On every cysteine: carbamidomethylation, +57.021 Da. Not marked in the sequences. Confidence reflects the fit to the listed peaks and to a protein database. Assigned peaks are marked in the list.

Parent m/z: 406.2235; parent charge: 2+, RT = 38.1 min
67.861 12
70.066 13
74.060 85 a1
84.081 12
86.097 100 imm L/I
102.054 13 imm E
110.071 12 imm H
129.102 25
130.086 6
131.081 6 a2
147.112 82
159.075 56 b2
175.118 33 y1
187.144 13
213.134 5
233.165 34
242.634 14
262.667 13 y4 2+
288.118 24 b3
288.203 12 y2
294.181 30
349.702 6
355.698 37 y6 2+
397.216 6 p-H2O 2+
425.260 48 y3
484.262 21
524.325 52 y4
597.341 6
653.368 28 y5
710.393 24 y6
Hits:
- TGEVHLR	99%
Molecular formula: C34H58N12O11
Mass error: -2.9 ppm
Explained intensity: 66%
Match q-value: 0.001
Species: Pseudomonas putida
Measured neutral mass: 810.432 Da
Order not fixed by the main ion series: none

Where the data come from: organism=Pseudomonas putida KT2440. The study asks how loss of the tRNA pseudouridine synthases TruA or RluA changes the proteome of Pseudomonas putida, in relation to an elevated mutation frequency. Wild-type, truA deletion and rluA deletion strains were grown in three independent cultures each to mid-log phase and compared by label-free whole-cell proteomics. Recorded for this sample: strain: PaW85 (KT2440 isogenic); material: whole cells; genotype: rluA deletion; medium: M9 glucose + casamino acids; time: mid-log phase. Protease used: trypsin. The mass spectrometer used for acquisition was LTQ Orbitrap XL.